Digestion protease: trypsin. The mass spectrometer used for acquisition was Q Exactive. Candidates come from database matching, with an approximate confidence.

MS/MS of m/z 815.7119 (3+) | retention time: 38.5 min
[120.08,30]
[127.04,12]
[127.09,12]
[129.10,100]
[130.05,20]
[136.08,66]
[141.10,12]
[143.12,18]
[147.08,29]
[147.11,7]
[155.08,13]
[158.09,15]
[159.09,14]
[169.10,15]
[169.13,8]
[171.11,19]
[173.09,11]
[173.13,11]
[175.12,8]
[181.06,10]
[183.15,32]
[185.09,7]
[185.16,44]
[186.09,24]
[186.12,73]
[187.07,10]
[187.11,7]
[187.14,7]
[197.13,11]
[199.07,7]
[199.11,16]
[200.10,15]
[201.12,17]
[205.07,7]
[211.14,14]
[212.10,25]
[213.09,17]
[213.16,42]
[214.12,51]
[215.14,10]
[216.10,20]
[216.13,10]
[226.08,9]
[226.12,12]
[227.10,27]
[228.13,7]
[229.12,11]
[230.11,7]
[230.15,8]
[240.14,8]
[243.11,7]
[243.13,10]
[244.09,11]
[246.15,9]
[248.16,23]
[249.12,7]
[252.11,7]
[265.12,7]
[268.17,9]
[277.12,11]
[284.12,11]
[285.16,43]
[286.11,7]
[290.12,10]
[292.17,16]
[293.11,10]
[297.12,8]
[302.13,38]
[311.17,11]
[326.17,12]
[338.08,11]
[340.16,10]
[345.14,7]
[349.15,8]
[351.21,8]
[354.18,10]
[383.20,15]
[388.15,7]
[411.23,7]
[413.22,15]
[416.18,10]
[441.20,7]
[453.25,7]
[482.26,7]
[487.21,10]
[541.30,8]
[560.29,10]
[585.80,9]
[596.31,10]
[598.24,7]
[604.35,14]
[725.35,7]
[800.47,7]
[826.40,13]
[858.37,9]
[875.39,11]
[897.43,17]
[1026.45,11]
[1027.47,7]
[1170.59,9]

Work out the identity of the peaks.
* 120.08 = F immonium
* 136.08 = Y immonium
* 186.12 = a2
* 214.12 = b2
* 230.15 = y2-H2O
* 248.16 = y2
* 268.17 = GPI internal
* 284.12 = EGP internal
* 285.16 = b3
* 302.13 = EAT internal
* 349.15 = NAY internal
* 354.18 = y6-H2O++
* 411.23 = y3
* 413.22 = b4
* 416.18 = ATEN internal
* 482.26 = y4
* 560.29 = b5
* 596.31 = y5
* 725.35 = y6
* 826.40 = y7
* 858.37 = b8-NH3
* 875.39 = b8
* 897.43 = y8

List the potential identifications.
NVAQFEEGPIGNYEATENAYKT - 0.99

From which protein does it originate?
60S ribosomal protein L13 (AA0117_g1586, A0A4Q4NY87, Alternaria alternata), residues 164 to 185 (other genes whose proteins hold it: 1).

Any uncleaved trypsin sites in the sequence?
1, on the C-terminal side of K21.